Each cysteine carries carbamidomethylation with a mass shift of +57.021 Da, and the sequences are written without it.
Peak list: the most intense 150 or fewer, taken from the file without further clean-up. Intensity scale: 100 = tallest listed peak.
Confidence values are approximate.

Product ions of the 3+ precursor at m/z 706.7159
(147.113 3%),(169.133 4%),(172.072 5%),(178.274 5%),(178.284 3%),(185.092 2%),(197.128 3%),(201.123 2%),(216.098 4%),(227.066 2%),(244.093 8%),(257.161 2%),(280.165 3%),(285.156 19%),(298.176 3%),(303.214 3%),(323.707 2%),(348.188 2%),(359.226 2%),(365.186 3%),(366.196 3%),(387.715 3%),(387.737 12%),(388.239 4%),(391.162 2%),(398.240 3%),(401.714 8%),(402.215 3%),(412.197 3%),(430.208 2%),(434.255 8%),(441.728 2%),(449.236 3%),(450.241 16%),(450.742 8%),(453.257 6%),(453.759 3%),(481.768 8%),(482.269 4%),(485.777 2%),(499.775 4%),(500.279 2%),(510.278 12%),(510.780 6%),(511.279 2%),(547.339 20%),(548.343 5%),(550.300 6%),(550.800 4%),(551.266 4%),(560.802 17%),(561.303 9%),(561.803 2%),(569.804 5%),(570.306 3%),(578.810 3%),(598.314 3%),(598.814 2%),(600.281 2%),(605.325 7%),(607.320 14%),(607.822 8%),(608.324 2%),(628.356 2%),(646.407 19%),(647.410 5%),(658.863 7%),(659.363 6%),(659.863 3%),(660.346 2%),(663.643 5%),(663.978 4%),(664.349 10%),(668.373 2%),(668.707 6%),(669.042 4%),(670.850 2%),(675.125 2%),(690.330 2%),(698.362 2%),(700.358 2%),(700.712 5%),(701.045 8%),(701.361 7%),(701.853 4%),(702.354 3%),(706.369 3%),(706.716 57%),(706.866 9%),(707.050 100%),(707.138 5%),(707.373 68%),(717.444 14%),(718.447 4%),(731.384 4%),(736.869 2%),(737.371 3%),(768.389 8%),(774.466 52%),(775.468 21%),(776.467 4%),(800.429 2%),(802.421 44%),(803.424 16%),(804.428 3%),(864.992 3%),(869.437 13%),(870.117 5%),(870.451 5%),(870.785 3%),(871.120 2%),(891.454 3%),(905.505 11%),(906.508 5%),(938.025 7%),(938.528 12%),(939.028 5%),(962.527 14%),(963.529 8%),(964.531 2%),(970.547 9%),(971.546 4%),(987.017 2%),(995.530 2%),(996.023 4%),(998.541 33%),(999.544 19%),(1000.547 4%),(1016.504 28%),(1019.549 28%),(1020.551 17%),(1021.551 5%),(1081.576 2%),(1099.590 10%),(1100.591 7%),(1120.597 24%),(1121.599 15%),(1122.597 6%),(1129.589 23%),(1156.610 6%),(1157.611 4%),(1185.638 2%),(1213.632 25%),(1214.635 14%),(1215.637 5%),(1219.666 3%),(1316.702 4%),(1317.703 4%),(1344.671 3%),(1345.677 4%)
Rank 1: DQFLRAAPVTGGMGAVLMRK [99%]
Calculated monoisotopic mass: 2117.1238 Da
Backbone bonds with an ion: 18 of 19
Order taken from the database: L4-R5
Peaks accounted for:
147.113 y1
169.133 internal PV-CO
197.128 internal PV
201.123 internal VT
216.098 a2
227.066 b2-NH3
244.093 b2
280.165 internal PVT-H2O
298.176 internal PVT
303.214 y2
323.707 y5^2
359.226 y6^2
366.196 b6^2
387.737 y7^2
388.239 y7^2+i
391.162 b3
401.714 b7^2
402.215 b7^2+i
434.255 y3
441.728 b8-NH3^2
450.241 b8^2
450.742 b8^2+i
453.257 y8^2
453.759 y8^2+i
481.768 y9^2
482.269 y9^2+i
499.775 b9^2
500.279 b9^2+i
510.278 y10^2
510.780 y10^2+i
511.279 y10^2+2i
547.339 y4
548.343 y4+i
550.300 b10^2
550.800 b10^2+i
560.802 y11^2
561.303 y11^2+i
561.803 y11^2+2i
569.804 b11-H2O^2
570.306 b11-H2O^2+i
578.810 b11^2
598.314 b12-H2O^2
598.814 b12-H2O^2+i
607.320 b12^2
607.822 b12^2+i
608.324 b12^2+2i
646.407 y5
647.410 y5+i
658.863 y13^2
659.363 y13^2+i
659.863 y13^2+2i
660.346 b5
668.373 y19^3
668.707 y19^3+i
669.042 y19^3+2i
700.712 parent-H2O^3
701.045 parent-NH3^3
706.716 parent^3
707.050 parent^3+i
717.444 y6
718.447 y6+i
731.384 b6
736.869 b15^2
737.371 b15^2+i
774.466 y7
775.468 y7+i
776.467 y7+2i
802.421 b7
803.424 b7+i
804.428 b7+2i
905.505 y8
906.508 y8+i
938.025 y18^2
938.528 y18^2+i
939.028 y18^2+2i
962.527 y9
963.529 y9+i
964.531 y9+2i
970.547 a9
971.546 a9+i
998.541 b9
999.544 b9+i
1000.547 b9+2i
1019.549 y10
1020.551 y10+i
1021.551 y10+2i
1081.576 b10-H2O
1099.590 b10
1100.591 b10+i
1120.597 y11
1121.599 y11+i
1122.597 y11+2i
1156.610 b11
1157.611 b11+i
1185.638 a12
1213.632 b12
1214.635 b12+i
1215.637 b12+2i
1219.666 y12
1344.671 b13
1345.677 b13+i

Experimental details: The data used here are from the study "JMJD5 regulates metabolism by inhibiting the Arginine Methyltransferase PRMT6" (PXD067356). Organisms in this study: Homo sapiens and Mus musculus. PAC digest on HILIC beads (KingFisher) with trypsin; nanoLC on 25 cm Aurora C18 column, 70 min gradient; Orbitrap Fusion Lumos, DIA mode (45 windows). Recorded for this sample: genotype: JMJD5 catalytically dead mutant. Protein cleavage by trypsin. Fragmentation: HCD; instrument: Orbitrap Fusion Lumos.